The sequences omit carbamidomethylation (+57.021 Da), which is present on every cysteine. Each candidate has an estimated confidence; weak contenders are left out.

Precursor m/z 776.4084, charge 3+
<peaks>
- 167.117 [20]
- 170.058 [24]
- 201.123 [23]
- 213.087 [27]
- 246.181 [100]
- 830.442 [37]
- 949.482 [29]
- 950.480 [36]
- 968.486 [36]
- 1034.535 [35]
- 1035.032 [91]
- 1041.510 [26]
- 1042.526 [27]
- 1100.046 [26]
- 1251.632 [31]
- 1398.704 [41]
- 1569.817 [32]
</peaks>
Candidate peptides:
  KMGIETVAVFSDADRNSLFVK: highly likely
PTMs: none
Chemical formula: C103H167N27O32S
Calculated monoisotopic mass: 2326.1991 Da
Explained intensity: 54%
Bonds covered: 7 of 20
Protein match: Methylcrotonoyl-CoA carboxylase subunit alpha, mitochondrial (mccc-1, O45430)
Observed mass: 2326.203 Da
Residues the ladder does not order: G3-I4, E5-A8, S11-F19, V20-K21
Fragment ions: 201.123 -> internal-TV, 246.181 -> y2, 830.442 -> b8, 949.482 -> y17^2, 1034.535 -> y19^2, 1041.510 -> b19^2, 1100.046 -> y20^2, 1251.632 -> y11, 1398.704 -> y12

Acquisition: In terms of species, the sample is from Caenorhabditis elegans. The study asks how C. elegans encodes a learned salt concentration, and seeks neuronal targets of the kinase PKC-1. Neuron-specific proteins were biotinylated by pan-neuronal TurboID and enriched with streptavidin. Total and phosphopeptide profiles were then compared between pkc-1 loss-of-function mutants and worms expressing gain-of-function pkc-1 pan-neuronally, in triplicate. Sample details: material: whole animals, neuronal proteins labelled by TurboID; genotype: pkc-1(nj3) loss of function; pan-neuronal TurboID; time: young adult; extract: streptavidin-enriched proteins, total peptides. Protein cleavage by trypsin. Data were collected with HCD fragmentation on Q Exactive HF.